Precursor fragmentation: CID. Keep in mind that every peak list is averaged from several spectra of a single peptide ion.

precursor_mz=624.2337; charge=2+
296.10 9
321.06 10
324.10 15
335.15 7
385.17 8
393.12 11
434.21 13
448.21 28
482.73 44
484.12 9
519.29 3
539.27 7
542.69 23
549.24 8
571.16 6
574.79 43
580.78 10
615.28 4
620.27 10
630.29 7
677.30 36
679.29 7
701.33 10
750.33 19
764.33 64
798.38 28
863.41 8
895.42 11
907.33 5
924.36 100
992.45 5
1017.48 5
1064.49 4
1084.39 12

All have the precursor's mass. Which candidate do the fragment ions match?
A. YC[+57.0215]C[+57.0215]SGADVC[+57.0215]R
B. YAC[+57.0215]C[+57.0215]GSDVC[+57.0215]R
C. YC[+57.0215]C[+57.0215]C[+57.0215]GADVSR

Result: A, YC[+57.0215]C[+57.0215]SGADVC[+57.0215]R.

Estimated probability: 99%
Annotation: 296.10 a2, 321.06 internal C[+57.0215]C[+57.0215], 324.10 b2, 335.15 y2, 434.21 y3, 484.12 b3, 542.69 y9^2, 549.24 y4, 571.16 b4, 620.27 y5, 677.30 y6, 764.33 y7, 907.33 y8-17, 924.36 y8, 1084.39 y9